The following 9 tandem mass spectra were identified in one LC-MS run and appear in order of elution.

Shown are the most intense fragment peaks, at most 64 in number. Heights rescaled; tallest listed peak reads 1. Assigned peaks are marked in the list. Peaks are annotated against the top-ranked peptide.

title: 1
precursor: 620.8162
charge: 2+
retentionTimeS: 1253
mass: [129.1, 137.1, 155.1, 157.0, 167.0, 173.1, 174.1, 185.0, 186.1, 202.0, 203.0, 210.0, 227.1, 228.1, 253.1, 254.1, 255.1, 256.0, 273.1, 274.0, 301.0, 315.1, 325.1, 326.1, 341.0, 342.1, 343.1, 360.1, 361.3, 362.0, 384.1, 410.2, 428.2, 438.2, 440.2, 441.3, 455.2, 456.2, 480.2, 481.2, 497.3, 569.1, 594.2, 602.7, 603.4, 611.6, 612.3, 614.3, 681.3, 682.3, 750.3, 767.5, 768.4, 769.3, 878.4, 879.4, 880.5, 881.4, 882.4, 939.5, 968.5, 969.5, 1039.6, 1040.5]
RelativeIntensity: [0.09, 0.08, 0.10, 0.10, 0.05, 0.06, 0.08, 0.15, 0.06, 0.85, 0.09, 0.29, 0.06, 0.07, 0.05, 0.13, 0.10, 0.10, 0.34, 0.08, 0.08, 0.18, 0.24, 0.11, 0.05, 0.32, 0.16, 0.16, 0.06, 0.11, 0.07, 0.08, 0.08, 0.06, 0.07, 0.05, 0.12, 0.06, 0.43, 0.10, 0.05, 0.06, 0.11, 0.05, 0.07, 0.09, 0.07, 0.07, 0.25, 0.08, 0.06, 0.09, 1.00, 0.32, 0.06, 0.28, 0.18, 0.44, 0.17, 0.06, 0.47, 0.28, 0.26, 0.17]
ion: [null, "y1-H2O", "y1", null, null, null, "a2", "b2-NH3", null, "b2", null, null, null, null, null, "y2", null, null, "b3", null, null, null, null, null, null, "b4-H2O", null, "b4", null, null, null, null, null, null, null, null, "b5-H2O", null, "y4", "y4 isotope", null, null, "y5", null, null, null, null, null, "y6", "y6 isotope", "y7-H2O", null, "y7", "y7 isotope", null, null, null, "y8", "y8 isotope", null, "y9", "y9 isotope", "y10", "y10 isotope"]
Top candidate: SNASISSNPEVK(+8) (very strong, 99%)
Chemical formula: C44[13C]6H85N13[15N]2O21 | Backbone bonds with an ion: 9 of 11 | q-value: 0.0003 | From protein: Seventh homolog of septin 1 (SHS1, Q07657) | Protein positions: 58-69 | Neutral mass: 1239.618 Da

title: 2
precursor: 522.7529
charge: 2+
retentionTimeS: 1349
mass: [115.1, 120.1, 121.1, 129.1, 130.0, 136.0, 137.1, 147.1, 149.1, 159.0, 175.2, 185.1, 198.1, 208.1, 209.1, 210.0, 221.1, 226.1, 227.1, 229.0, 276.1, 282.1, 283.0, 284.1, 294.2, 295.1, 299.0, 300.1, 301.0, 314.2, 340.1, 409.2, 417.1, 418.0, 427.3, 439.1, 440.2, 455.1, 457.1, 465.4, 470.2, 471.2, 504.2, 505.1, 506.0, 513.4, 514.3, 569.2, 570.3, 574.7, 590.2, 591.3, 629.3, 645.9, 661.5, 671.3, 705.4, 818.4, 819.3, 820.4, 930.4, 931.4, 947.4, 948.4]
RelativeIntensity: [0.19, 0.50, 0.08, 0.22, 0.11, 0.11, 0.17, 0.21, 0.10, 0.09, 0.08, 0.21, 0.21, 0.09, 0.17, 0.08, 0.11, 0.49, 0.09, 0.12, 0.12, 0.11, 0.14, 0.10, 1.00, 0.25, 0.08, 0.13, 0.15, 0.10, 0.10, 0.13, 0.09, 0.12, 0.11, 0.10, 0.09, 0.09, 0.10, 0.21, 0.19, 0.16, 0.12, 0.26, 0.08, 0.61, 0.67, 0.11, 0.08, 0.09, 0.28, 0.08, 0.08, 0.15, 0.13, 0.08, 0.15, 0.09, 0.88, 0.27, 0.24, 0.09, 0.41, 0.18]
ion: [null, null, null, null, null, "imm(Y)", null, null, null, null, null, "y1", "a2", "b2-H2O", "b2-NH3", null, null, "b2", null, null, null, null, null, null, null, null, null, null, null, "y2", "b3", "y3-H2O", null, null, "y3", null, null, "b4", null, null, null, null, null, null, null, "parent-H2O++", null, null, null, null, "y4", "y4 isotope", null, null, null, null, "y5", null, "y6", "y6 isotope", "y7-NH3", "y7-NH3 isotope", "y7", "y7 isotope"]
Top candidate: PQNDYIER(+10) (very strong, 99%)
Chemical formula: C38[13C]6H67N9[15N]4O16 | Backbone bonds with an ion: 7 of 7 | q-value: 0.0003 | From protein: Ribosome biogenesis protein NSA2 (NSA2, P40078) | Protein positions: 2-9 | Neutral mass: 1043.491 Da

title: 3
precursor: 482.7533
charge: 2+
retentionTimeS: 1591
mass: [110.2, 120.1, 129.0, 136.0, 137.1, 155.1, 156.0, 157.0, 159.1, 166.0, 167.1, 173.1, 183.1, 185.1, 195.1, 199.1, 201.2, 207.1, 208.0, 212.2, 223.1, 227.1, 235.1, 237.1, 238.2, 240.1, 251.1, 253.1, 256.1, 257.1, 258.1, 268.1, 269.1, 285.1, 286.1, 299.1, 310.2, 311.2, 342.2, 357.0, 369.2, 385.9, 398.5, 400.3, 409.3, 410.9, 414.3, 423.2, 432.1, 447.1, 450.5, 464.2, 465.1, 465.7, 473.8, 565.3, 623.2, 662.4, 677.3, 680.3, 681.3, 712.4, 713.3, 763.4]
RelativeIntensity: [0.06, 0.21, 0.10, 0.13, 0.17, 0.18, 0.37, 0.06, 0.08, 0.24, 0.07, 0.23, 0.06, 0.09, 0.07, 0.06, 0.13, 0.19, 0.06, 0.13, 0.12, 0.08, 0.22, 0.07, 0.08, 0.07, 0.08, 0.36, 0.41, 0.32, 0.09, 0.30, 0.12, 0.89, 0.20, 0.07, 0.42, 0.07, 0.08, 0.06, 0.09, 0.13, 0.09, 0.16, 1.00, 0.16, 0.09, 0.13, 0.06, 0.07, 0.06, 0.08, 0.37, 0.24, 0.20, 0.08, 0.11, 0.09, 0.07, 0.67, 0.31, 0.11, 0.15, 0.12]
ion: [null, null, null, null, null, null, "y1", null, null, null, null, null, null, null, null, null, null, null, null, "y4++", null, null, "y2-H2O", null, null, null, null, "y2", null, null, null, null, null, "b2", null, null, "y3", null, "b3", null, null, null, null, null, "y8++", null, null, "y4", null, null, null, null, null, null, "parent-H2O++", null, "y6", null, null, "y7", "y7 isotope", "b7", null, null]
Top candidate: FHGSLIGPH (very strong, 99%)
Chemical formula: C45H65N13O11 | Backbone bonds with an ion: 7 of 8 | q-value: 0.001 | From protein: Protein SCP160 (SCP160, P06105) | Protein positions: 723-731 | Neutral mass: 963.492 Da | Specificity: one end was not made by the enzyme

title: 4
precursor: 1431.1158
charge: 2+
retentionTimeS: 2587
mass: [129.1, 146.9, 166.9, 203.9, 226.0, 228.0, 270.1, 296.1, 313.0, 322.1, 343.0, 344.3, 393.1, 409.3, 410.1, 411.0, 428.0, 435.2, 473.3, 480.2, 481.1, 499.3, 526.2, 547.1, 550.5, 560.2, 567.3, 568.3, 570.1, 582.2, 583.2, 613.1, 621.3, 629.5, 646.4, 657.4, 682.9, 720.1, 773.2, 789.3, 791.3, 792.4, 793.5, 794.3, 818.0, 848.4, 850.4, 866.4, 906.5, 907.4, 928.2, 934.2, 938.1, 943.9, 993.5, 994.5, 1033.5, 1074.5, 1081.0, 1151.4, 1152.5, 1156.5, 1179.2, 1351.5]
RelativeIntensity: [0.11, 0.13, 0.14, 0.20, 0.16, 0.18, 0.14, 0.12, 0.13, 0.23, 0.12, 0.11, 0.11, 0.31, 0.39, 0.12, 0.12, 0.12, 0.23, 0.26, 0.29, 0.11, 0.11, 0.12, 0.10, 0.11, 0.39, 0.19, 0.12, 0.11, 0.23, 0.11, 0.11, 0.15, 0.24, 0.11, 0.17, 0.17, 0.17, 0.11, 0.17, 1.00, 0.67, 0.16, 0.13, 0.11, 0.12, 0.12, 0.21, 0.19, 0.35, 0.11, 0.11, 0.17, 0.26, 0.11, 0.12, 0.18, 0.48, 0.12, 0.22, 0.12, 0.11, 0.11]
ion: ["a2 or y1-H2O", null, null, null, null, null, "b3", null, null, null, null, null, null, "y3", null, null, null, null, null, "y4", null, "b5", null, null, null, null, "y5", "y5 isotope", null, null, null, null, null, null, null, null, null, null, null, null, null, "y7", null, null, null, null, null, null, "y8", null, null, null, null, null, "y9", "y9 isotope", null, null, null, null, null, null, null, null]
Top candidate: GVLNDENSDDYDNEGAASSNPQSAYVK as its M+2 isotope (strong, 90%)
Chemical formula: C117H175N33O51 | Backbone bonds with an ion: 8 of 26 | From protein: Structural maintenance of chromosomes protein 1 (SMC1, P32908) | Protein positions: 69-95 | Neutral mass: 2860.217 Da (M+2 peak)

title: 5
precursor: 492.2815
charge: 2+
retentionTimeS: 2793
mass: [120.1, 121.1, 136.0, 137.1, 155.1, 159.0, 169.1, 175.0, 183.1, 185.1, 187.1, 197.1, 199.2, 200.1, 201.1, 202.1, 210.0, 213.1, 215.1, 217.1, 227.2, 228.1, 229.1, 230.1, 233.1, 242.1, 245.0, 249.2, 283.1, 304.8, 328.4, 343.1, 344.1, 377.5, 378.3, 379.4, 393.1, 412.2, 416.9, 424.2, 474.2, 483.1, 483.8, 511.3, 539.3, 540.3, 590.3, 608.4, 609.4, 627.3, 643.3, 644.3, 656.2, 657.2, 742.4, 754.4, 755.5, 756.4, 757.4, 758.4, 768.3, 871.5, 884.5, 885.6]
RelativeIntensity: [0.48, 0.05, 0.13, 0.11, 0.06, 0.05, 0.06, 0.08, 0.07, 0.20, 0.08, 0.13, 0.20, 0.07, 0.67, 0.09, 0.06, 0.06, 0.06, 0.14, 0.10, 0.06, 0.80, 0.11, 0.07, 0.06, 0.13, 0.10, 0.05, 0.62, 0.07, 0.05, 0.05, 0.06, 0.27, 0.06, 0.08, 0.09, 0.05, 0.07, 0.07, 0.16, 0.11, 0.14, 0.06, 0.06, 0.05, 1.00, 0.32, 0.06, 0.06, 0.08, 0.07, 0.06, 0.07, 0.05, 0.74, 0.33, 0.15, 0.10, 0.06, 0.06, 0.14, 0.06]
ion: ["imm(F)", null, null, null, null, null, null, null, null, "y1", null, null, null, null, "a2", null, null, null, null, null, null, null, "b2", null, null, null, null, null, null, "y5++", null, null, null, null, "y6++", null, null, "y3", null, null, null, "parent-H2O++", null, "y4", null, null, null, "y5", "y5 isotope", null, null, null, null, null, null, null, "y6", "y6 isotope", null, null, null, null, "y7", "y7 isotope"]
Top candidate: VEFPVNIR(+10) (very strong, 99%)
Chemical formula: C39[13C]6H72N8[15N]4O12 | Backbone bonds with an ion: 6 of 7 | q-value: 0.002 | From protein: Alpha-mannosidase (AMS1, P22855) | Protein positions: 845-852 | Neutral mass: 982.548 Da

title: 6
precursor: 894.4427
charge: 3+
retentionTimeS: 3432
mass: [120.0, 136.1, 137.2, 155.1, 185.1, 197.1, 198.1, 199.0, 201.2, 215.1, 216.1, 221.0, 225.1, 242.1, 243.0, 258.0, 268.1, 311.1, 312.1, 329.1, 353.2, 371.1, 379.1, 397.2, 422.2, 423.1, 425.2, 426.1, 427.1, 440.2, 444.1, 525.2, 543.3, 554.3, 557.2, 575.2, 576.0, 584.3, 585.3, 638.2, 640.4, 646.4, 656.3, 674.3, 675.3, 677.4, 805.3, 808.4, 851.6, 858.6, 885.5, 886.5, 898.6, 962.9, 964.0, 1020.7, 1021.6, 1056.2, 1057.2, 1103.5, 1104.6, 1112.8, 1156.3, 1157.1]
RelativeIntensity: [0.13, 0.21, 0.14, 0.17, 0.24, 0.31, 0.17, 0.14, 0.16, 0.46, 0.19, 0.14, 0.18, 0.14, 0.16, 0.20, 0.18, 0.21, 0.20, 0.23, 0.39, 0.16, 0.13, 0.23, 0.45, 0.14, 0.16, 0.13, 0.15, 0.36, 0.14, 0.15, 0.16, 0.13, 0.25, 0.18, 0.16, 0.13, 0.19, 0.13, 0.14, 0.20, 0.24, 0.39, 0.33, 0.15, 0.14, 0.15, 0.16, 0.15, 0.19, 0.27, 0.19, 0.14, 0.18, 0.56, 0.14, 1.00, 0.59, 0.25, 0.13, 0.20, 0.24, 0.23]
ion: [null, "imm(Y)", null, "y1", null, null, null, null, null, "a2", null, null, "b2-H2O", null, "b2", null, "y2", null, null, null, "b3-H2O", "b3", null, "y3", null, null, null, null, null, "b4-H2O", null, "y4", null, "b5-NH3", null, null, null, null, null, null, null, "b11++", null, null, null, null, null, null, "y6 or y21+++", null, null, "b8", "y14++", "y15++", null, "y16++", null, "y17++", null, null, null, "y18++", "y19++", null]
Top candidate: ELQSLADEYELSHTTIYYQEIK(+8) (very strong, 99%)
Chemical formula: C114[13C]6H181N25[15N]2O42 | Backbone bonds with an ion: 12 of 21 | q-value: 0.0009 | From protein: Alpha-1,3/1,6-mannosyltransferase ALG2 (ALG2, P43636) | Protein positions: 271-292 | Neutral mass: 2680.306 Da

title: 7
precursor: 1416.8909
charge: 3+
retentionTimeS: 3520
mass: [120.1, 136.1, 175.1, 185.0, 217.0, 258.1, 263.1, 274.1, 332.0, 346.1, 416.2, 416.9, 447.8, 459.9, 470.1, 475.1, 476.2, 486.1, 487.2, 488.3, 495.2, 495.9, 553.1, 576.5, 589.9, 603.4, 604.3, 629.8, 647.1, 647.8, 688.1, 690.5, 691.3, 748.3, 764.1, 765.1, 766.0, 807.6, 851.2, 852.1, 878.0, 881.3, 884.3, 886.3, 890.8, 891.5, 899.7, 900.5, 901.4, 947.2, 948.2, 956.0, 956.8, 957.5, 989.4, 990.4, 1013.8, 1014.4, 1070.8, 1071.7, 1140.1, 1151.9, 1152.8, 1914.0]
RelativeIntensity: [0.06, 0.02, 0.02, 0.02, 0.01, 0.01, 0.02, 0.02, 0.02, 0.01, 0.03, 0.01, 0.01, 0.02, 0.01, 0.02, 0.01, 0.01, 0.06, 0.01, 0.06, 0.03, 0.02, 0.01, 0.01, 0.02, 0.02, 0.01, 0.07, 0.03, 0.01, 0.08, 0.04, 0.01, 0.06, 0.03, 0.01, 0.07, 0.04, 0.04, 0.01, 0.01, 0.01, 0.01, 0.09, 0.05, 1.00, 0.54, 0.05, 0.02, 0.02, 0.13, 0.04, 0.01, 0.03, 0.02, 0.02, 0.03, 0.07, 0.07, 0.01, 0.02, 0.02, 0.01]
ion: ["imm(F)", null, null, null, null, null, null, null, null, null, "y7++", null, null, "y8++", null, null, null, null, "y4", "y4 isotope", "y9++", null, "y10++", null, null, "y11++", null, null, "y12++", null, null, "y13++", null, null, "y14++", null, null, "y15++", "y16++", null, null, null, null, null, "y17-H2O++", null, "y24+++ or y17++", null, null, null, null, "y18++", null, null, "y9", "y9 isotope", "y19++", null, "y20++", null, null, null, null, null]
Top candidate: GSFDDDEDDYYDDDDYYNDIPSSFSSTDASSTRPNTR as its M+1 isotope (very strong, 98%)
Chemical formula: C177H243N45O78 | Backbone bonds with an ion: 14 of 36 | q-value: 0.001 | From protein: LAS seventeen-binding protein 3 (LSB3, P43603) | Protein positions: 226-262 | Neutral mass: 4247.651 Da (M+1 peak)

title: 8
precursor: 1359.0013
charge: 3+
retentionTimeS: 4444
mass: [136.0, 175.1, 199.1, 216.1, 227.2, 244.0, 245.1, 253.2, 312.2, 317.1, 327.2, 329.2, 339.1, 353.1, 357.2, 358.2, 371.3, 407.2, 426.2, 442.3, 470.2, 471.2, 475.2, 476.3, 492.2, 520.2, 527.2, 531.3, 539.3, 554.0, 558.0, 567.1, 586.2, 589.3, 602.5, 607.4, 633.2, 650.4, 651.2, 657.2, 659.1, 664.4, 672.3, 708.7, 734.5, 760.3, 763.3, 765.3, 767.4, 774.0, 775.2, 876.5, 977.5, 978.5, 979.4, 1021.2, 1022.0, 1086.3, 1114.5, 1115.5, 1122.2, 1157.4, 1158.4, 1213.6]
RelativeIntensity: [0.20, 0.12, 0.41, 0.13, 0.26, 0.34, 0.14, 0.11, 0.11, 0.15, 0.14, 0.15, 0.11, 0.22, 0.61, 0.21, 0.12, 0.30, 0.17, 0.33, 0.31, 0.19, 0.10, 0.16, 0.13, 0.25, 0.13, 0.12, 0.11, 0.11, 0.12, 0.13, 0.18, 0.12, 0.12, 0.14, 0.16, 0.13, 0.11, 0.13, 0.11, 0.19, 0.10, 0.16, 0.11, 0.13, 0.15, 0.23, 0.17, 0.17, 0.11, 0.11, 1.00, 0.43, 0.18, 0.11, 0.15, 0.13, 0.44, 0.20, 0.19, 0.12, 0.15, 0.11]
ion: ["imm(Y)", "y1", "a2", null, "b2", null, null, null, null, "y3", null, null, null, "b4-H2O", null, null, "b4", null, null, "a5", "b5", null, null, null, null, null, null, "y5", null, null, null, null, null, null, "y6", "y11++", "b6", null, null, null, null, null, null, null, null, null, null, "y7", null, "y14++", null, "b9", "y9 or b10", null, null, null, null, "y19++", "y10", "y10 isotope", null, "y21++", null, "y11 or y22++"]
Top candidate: IISGVYSGVTTVELDNLAAETC(cam)AYMTTVHPDYATLAAR as its M+1 isotope (very strong, 98%)
Chemical formula: C178H281N45O60S2 | Backbone bonds with an ion: 15 of 37 | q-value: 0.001 | From protein: Ribonucleoside-diphosphate reductase large chain 2 (RNR3, P21672) | Protein positions: 43-80 | Neutral mass: 4073.982 Da (M+1 peak)

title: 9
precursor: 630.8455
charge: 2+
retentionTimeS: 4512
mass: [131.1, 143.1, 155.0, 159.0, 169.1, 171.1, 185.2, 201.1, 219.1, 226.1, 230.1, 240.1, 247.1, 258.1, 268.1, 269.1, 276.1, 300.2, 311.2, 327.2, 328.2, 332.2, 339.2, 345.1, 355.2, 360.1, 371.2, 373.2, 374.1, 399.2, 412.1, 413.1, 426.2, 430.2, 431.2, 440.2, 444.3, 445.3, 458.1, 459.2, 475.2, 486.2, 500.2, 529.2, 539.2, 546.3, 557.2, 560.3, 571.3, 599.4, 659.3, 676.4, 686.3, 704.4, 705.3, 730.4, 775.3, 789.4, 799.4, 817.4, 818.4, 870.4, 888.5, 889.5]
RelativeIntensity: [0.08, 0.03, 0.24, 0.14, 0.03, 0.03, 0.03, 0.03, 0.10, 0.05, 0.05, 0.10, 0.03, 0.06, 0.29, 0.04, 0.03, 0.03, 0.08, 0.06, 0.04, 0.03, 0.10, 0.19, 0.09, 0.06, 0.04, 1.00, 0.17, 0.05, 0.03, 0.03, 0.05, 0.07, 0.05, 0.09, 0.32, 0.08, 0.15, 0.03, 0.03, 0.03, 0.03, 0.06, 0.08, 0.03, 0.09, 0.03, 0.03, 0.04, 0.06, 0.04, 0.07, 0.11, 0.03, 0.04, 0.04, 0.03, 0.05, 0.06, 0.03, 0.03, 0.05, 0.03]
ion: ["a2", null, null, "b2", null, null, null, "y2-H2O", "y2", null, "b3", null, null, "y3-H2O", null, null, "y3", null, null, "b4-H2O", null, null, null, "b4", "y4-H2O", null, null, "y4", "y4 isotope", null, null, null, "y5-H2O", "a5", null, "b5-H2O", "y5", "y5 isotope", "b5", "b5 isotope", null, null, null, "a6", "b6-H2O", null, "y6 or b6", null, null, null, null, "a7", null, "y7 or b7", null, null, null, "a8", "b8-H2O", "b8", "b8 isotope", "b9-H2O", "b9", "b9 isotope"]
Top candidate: SAADIVFLAPGLS (very strong, 99%)
Chemical formula: C58H93N13O18 | Backbone bonds with an ion: 8 of 12 | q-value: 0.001 | Neutral mass: 1259.676 Da | Specificity: one end was not made by the enzyme

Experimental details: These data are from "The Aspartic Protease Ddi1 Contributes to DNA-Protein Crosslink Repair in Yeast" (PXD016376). Organism: Saccharomyces cerevisiae. Experimental condition: material: chromatin fraction. Proteins were cut into peptides with trypsin. Note that the data were acquired on Orbitrap Fusion with HCD fragmentation. The fragment scans are low resolution (about ±0.5 m/z).